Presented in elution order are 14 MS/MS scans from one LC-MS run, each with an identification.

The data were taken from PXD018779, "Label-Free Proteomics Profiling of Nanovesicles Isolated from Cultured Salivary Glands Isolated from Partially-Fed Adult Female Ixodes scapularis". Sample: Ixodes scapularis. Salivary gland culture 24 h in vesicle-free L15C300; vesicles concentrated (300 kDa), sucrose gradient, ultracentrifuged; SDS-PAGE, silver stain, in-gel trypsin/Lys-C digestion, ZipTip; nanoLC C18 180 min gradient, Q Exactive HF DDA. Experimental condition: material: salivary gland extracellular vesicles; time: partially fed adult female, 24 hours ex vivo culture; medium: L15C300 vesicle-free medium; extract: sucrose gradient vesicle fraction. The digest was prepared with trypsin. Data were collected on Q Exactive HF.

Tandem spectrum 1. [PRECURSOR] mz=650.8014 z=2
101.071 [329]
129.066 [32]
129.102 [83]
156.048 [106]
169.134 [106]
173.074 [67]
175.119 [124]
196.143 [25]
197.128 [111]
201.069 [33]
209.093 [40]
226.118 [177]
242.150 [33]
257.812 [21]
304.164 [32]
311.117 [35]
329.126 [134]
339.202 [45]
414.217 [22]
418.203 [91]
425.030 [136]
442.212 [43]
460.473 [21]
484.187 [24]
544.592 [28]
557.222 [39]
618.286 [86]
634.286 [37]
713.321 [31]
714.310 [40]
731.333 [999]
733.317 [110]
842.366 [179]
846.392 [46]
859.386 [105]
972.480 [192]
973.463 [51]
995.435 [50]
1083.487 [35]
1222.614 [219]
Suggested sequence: CPQLQPSENER [90%]
Observed mass: 1299.588 Da
Assignments: 175.12: y1; 304.16: y2; 418.20: y3; 634.29: y5; 731.33: y6; 859.39: y7; 972.48: y8; 201.07: b2; 329.13: b3; 442.21: b4; 713.32: y6-H2O; 714.31: y6-NH3; 842.37: y7-NH3; 1083.49: y9-NH3; 311.12: b3-H2O; 173.07: a2; 414.22: a4; 226.12: int PQ; 242.15: int QL; 339.20: int PQL; 557.22: int PSENE; 101.07: Q immonium

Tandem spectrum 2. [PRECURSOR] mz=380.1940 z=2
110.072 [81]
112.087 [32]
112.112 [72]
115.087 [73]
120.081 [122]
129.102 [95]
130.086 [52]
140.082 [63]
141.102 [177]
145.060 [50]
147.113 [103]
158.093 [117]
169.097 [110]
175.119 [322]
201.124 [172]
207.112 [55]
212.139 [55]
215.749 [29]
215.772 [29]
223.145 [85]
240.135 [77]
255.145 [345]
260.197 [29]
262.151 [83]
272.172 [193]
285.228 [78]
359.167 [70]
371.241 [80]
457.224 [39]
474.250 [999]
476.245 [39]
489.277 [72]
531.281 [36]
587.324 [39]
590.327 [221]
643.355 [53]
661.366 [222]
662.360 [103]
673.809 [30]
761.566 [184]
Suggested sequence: DGICVPR [90%]
Observed mass: 758.373 Da
Assignments: 175.12: y1; 272.17: y2; 371.24: y3; 474.25: y4; 158.09: y1-NH3; 255.15: y2-NH3; 457.22: y4-NH3; 145.06: a2; 112.09: R-NH3 immonium

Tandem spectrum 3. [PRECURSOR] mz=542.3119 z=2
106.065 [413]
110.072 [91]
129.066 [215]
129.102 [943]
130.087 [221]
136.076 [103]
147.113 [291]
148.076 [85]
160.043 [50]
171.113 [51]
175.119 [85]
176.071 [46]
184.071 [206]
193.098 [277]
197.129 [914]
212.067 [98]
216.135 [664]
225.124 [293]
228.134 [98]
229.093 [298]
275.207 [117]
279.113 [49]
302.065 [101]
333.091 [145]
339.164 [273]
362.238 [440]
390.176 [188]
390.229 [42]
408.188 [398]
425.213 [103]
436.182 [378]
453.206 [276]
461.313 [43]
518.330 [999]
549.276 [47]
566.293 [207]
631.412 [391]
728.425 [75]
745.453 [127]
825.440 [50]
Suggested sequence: [-17.0265]-QINNLGVSKK [99%]
Bonds covered: 8 of 9
Observed mass: 1082.609 Da
Residues the ladder does not order: Q1-I2
Assignments: 147.11: y1; 275.21: y2; 362.24: y3; 461.31: y4; 518.33: y5; 631.41: y6; 745.45: y7; 225.12: b2; 339.16: b3; 453.21: b4; 566.29: b5; 129.10: y1-H2O; 130.09: y1-NH3; 728.43: y7-NH3; 436.18: b4-NH3; 549.28: b5-NH3; 197.13: a2; 425.21: a4; 171.11: int LG; 216.14: int SK; 228.13: int IN; 229.09: int NN

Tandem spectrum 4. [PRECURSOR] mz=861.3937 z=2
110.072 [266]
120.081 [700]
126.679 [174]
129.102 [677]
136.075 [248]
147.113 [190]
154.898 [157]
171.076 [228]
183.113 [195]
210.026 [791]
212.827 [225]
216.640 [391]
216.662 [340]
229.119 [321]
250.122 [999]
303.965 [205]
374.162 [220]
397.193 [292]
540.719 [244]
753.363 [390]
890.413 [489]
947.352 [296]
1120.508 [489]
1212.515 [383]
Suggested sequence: LDSTNATEHGGELFCK [90%]
Observed mass: 1720.773 Da
Assignments: 147.11: y1; 250.12: y2; 397.19: y3; 753.36: y7; 890.41: y8; 1120.51: y10; 229.12: b2; 1212.52: b12; 129.10: y1-H2O; 110.07: H immonium; 120.08: F immonium

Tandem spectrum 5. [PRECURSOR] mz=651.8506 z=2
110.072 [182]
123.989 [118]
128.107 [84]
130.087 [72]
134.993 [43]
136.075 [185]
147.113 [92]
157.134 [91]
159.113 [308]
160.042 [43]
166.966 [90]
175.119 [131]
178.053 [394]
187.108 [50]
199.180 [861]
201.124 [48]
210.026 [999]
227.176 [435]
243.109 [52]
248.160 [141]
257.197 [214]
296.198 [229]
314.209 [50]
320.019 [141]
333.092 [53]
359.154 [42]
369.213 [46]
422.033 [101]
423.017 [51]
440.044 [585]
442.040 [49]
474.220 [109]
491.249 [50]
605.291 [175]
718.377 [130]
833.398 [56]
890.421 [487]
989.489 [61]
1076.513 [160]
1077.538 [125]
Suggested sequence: LISVGDINQDTK [99%]
Bonds covered: 9 of 11
Observed mass: 1301.687 Da
Residues the ladder does not order: Q9-D10
Assignments: 147.11: y1; 248.16: y2; 491.25: y4; 605.29: y5; 718.38: y6; 833.40: y7; 890.42: y8; 989.49: y9; 1076.51: y10; 227.18: b2; 314.21: b3; 130.09: y1-NH3; 474.22: y4-NH3; 296.20: b3-H2O; 199.18: a2; 159.11: int SV-CO; 187.11: int SV; 201.12: int IS; 243.11: int NQ; 359.15: int SVGD

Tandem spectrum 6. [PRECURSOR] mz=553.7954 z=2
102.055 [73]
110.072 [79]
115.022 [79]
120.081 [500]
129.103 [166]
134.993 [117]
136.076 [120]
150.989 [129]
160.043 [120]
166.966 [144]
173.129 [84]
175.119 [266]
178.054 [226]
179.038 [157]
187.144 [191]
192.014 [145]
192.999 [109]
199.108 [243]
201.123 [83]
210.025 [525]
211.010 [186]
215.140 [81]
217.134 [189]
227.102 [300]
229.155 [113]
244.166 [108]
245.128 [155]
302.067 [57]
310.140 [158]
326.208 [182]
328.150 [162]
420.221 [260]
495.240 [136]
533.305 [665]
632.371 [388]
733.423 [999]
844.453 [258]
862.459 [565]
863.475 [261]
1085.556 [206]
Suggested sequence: FPETVLSASR [99%]
Bonds covered: 6 of 9
Observed mass: 1105.576 Da
Residues the ladder does not order: F1-P2, S7-S9
Assignments: 175.12: y1; 420.22: y4; 533.31: y5; 632.37: y6; 733.42: y7; 862.46: y8; 245.13: b2; 844.45: y8-H2O; 217.13: a2; 173.13: int TV-CO; 199.11: int PE-CO; 201.12: int TV; 227.10: int PE; 310.14: int PET-H2O; 328.15: int PET; 102.06: E immonium; 120.08: F immonium

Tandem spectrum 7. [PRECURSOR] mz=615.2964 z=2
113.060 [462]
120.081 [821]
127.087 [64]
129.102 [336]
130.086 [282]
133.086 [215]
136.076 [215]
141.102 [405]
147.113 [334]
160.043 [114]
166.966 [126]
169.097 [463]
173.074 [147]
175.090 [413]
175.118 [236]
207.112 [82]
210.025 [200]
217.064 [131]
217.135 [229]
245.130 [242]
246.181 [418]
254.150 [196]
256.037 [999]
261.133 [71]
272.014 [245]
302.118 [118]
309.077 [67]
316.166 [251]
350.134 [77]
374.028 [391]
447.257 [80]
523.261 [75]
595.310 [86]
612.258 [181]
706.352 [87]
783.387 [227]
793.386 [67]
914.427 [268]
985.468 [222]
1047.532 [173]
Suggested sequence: FPAMSTAYDVK [99%]
Bonds covered: 6 of 10
Observed mass: 1228.578 Da
Residues the ladder does not order: F1-P2, S5-T6, A7-D9
Assignments: 147.11: y1; 246.18: y2; 595.31: y5; 783.39: y7; 914.43: y8; 985.47: y9; 245.13: b2; 316.17: b3; 129.10: y1-H2O; 130.09: y1-NH3; 217.14: a2; 350.13: int AYD; 120.08: F immonium; 136.08: Y immonium

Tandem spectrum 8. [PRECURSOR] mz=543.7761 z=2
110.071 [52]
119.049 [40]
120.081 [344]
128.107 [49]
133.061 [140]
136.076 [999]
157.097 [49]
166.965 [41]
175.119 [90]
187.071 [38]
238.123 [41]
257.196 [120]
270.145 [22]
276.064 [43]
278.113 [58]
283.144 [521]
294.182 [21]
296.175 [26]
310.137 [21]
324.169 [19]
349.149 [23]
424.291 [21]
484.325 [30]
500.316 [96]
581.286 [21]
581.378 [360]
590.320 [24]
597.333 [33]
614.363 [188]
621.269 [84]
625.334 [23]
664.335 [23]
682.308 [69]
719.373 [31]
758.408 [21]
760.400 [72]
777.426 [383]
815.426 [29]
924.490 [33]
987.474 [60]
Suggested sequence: VGDCMPPVLR [90%]
Observed mass: 1085.538 Da
Assignments: 175.12: y1; 484.33: y4; 581.38: y5; 815.43: y7; 987.47: y9; 157.10: b2

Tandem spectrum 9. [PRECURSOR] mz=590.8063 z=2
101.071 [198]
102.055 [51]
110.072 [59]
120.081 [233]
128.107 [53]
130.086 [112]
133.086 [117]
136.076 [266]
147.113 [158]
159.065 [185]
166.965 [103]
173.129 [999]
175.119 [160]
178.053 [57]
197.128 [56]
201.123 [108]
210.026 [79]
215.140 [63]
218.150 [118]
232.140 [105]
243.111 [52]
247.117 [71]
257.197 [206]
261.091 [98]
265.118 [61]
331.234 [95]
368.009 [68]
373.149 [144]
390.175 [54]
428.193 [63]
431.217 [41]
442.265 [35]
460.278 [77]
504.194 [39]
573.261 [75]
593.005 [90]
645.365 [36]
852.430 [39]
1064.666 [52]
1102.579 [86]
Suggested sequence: TVQNFMELAK [99%]
Bonds covered: 6 of 9
Observed mass: 1179.598 Da
Residues the ladder does not order: T1-V2, N4-M6
Assignments: 147.11: y1; 218.15: y2; 331.23: y3; 460.28: y4; 852.43: y7; 201.12: b2; 130.09: y1-NH3; 442.27: y4-H2O; 173.13: a2; 243.11: int QN; 261.09: int ME; 390.18: int QNF; 101.07: Q immonium; 102.06: E immonium; 120.08: F immonium

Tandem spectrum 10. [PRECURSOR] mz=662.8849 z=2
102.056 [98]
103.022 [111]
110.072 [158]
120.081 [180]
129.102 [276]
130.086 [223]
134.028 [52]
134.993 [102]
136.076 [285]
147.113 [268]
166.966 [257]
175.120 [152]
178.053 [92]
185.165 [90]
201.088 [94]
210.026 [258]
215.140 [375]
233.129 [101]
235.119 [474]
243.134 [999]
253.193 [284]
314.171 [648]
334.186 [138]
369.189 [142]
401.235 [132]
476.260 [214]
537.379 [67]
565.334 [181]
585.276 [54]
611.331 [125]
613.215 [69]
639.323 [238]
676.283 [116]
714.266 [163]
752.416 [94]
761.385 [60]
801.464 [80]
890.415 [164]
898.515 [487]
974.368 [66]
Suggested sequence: IEALPHVAAYLK [99%]
Bonds covered: 6 of 11
Observed mass: 1323.755 Da
Residues the ladder does not order: I1-E2, H6-V7, A8-L11
Assignments: 147.11: y1; 565.33: y5; 801.46: y7; 401.24: y7^2+; 898.52: y8; 243.13: b2; 314.17: b3; 129.10: y1-H2O; 130.09: y1-NH3; 215.14: a2; 201.09: int EA; 235.12: int PH; 334.19: int PHV; 476.26: int PHVAA; 639.32: int PHVAAY; 102.06: E immonium; 110.07: H immonium; 136.08: Y immonium

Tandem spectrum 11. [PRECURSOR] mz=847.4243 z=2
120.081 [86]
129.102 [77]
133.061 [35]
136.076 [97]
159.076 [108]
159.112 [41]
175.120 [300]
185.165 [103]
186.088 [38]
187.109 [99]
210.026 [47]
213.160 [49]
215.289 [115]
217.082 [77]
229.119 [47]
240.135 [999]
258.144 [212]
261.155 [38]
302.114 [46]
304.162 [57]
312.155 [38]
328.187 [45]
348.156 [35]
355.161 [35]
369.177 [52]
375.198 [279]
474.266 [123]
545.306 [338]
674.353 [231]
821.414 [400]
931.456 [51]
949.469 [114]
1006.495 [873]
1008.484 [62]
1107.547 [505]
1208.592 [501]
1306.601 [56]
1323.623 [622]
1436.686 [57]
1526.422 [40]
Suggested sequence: ASVIDTTGQFEAVAER [99%]
Bonds covered: 14 of 15
Observed mass: 1692.834 Da
Residues the ladder does not order: A1-S2
Assignments: 175.12: y1; 304.16: y2; 375.20: y3; 474.27: y4; 545.31: y5; 674.35: y6; 821.41: y7; 949.47: y8; 1006.50: y9; 1107.55: y10; 1208.59: y11; 1323.62: y12; 1436.69: y13; 159.08: b2; 258.14: b3; 931.46: y8-H2O; 1306.60: y12-NH3; 240.14: b3-H2O; 159.11: int SV-CO; 185.17: int VI-CO; 186.09: int GQ; 187.11: int SV; 213.16: int VI; 217.08: int DT; 229.12: int ID; 328.19: int VID; 348.16: int FEA; 120.08: F immonium

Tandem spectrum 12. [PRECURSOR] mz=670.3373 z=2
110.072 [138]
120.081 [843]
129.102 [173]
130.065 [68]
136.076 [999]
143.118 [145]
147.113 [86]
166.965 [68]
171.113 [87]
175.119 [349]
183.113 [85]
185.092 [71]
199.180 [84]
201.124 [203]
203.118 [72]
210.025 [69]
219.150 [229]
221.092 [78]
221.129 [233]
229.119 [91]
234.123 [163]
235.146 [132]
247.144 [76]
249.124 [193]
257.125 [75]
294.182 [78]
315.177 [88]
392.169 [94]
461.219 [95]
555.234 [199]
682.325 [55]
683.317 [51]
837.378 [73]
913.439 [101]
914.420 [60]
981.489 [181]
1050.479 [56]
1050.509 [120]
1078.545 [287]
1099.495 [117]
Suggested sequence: NFPSLVQYSER [90%]
Bonds covered: 4 of 10
Observed mass: 1338.660 Da
Residues the ladder does not order: N1-F2, S4-V6, Q7-E10
Assignments: 175.12: y1; 682.33: y5; 981.49: y8; 1078.55: y9; 234.12: a2; 183.11: int SL-H2O; 185.09: int PS; 201.12: int SL; 120.08: F immonium; 136.08: Y immonium

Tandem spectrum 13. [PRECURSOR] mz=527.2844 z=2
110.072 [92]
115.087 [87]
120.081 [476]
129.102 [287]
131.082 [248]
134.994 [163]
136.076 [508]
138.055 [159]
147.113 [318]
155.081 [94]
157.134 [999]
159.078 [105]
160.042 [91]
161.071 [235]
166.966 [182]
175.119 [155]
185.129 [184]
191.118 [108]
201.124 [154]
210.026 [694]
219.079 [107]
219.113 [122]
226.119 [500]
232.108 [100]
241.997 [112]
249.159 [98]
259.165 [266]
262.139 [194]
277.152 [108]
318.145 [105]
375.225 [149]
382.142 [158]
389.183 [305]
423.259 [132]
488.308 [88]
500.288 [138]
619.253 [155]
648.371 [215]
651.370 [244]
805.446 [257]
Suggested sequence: AIAM[+15.9949]YLLDK [99%]
Bonds covered: 6 of 8
Observed mass: 1052.554 Da
Residues the ladder does not order: A1-I2, A3-M4
Assignments: 147.11: y1; 262.14: y2; 375.23: y3; 488.31: y4; 651.37: y5; 185.13: b2; 129.10: y1-H2O; 805.45: y7-CH4SO; 157.13: a2; 382.14: int AM[+15.9949]Y; 136.08: Y immonium

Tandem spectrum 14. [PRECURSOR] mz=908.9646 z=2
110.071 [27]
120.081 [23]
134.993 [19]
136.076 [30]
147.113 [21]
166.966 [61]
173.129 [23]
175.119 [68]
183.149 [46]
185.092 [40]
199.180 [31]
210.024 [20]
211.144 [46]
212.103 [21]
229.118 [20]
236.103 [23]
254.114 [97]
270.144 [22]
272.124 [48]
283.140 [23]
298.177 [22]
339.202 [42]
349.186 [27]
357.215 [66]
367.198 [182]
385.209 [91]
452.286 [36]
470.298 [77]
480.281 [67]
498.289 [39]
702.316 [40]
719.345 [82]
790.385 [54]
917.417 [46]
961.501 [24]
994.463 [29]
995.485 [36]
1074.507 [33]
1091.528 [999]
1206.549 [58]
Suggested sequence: LPSSIIDPGFAPNAFDR [99%]
Bonds covered: 10 of 16
Observed mass: 1815.915 Da
Residues the ladder does not order: L1-P2, G9-F10, P12-D16
Assignments: 175.12: y1; 719.35: y6; 790.39: y7; 994.46: y9; 1091.53: y10; 1206.55: y11; 211.14: b2; 298.18: b3; 385.21: b4; 498.29: b5; 702.32: y6-NH3; 1074.51: y10-NH3; 367.20: b4-H2O; 480.28: b5-H2O; 183.15: a2; 357.22: a4; 470.30: a5; 185.09: int PS; 212.10: int PN; 229.12: int ID; 254.11: int PSS-H2O; 272.12: int PSS; 283.14: int APN; 120.08: F immonium